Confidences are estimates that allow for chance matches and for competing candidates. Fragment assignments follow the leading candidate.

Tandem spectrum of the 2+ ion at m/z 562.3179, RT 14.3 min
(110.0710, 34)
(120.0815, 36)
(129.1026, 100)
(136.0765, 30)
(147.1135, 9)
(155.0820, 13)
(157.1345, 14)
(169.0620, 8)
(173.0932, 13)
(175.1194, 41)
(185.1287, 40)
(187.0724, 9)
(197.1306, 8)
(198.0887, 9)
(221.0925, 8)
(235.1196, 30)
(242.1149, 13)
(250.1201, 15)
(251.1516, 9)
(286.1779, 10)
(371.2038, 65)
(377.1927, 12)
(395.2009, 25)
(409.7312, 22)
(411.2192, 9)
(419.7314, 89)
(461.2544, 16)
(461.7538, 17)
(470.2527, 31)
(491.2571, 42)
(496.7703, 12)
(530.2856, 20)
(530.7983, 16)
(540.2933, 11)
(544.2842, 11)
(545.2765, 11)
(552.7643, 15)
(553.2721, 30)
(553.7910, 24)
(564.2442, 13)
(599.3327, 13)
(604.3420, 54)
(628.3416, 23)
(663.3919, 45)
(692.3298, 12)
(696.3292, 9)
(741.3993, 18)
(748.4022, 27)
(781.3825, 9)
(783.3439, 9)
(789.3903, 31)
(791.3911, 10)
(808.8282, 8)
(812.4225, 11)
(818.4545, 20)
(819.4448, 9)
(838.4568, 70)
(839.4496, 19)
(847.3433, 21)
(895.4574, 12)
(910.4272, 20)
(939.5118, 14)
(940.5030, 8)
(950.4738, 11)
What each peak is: {"175.1194": "y1 +R", "491.2571": "y5", "604.3420": "y6 +L", "741.3993": "y7 +H", "371.2038": "y7++", "838.4568": "y8 +P", "419.7314": "y8++", "939.5118": "y9 +T", "470.2527": "y9++", "185.1287": "b2 +IA", "286.1779": "b3 +T", "411.2192": "y8-NH3++", "461.2544": "y9-H2O++", "496.7703": "y10-H2O++", "157.1345": "a2", "155.0820": "int. AT-H2O", "173.0932": "int. AT", "235.1196": "int. PH", "251.1516": "int. HL", "110.0710": "imm. H", "461.7538": "y9-H2O++ isotope"}
Possible sequences:
1. IATPHLGASTR: 0.99
Theoretical neutral mass: 1122.6146 Da
Bond coverage: 6 of 10

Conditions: The analysed material came from Desulfofundulus sp. TPOSR. Conditions of this sample: strain: TPOSR (DSM 110707); genome: GCF_011393055.1; material: cells; treatment: lactate (20 mM) as electron donor; time: mid-exponential phase. Digested with trypsin. Instrument: Orbitrap Exploris 480; fragmentation: HCD.